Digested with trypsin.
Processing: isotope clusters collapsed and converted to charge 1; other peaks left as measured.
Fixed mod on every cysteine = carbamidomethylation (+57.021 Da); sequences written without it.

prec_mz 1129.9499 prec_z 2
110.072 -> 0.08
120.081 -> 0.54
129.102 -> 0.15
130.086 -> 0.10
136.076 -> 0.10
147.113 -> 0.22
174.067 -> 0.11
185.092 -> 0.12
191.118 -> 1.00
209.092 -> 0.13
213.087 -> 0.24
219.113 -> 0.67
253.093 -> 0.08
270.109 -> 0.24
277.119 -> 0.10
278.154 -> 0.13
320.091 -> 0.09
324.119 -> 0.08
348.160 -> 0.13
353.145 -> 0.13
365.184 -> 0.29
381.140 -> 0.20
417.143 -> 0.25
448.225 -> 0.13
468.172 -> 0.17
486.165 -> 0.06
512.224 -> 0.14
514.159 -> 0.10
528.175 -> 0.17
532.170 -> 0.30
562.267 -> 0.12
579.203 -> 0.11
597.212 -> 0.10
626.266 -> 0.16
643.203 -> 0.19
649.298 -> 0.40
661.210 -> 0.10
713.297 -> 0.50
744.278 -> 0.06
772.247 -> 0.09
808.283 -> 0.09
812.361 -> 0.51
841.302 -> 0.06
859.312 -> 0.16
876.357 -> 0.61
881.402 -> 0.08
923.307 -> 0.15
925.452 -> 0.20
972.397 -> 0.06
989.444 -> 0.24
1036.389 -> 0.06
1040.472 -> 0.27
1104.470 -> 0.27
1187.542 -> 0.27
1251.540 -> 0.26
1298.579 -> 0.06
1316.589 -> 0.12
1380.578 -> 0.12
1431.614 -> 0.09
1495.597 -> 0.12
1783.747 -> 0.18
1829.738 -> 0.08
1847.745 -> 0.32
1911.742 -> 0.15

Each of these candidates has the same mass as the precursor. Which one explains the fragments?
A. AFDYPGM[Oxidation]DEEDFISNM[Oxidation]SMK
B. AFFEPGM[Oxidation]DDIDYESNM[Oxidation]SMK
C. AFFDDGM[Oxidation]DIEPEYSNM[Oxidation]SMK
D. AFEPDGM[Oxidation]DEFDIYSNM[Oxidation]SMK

Answer: D

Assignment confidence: 99%
Peak labels:
- 120.08: imm(F)
- 129.10: y1-H2O
- 130.09: y1-NH3
- 136.08: imm(Y)
- 147.11: y1
- 185.09: int PD-CO
- 191.12: a2
- 213.09: int PD
- 219.11: b2
- 270.11: int PDG
- 277.12: int FE
- 278.15: y2
- 320.09: int DGM[Oxidation]
- 348.16: b3
- 365.18: y3
- 417.14: int PDGM[Oxidation]
- 448.23: y4-CH4SO
- 512.22: y4
- 532.17: int PDGM[Oxidation]D
- 562.27: y5-CH4SO
- 626.27: y5
- 649.30: y6-CH4SO
- 661.21: int PDGM[Oxidation]DE
- 713.30: y6
- 812.36: y7-CH4SO
- 876.36: y7
- 989.44: y8
- 1040.47: y9-CH4SO
- 1104.47: y9
- 1187.54: y10-CH4SO
- 1251.54: y10
- 1316.59: y11-CH4SO
- 1380.58: y11
- 1431.61: y12-CH4SO
- 1495.60: y12
- 1847.75: y16-CH4SO
- 1911.74: y16